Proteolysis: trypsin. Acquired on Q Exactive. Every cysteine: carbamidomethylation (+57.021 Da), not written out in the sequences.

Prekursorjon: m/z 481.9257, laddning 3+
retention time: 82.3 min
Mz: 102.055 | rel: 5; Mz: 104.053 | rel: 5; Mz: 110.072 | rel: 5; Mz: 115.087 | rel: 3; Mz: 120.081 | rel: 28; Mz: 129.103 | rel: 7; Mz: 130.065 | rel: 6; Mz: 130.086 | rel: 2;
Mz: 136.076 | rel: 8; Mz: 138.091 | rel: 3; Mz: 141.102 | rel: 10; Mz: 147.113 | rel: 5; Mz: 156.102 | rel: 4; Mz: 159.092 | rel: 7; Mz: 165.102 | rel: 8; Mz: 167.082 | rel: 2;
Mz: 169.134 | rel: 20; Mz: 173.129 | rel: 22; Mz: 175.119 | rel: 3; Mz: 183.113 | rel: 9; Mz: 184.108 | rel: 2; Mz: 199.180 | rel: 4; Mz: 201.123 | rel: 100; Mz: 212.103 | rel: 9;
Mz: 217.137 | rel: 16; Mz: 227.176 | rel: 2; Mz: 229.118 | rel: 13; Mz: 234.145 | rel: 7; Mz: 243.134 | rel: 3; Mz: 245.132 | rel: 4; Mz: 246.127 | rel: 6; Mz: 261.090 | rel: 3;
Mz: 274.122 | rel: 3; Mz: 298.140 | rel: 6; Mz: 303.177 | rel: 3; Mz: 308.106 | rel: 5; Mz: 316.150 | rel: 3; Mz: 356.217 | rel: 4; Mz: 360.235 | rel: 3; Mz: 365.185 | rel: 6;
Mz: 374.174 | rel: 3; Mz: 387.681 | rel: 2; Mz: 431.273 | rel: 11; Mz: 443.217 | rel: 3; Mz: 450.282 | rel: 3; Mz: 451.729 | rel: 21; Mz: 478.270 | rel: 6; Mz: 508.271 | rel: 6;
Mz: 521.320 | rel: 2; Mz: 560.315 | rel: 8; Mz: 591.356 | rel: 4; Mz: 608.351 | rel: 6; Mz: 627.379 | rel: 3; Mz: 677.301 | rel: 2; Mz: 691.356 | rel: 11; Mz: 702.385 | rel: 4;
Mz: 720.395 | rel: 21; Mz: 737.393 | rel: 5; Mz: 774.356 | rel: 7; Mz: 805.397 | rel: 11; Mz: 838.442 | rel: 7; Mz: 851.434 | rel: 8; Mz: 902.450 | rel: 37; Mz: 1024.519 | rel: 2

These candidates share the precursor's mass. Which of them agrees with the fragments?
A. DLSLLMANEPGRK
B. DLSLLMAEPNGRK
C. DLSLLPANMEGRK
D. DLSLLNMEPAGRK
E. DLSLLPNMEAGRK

It is E, DLSLLPNMEAGRK.

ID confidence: 99%
Explained peaks:
102.055 → imm. E
104.053 → imm. M
129.103 → y1-H2O
130.086 → y1-NH3
147.113 → y1
184.108 → PN-CO internal
199.180 → LL-CO internal
201.123 → a2
212.103 → PN internal
227.176 → LL internal
229.118 → b2
261.090 → ME internal
298.140 → b3-H2O
316.150 → b3
360.235 → y3
431.273 → y4
443.217 → y8-NH3++
451.729 → y8++
508.271 → y9++
560.315 → y5
691.356 → y6
805.397 → y7
902.450 → y8
Probably co-isolated: LMEILMSK/2 at m/z 482.76, with y2 234.145, b2 245.132, y3 365.185, b3 374.174, y4 478.270, y5 591.356, y6 720.395, y7 851.434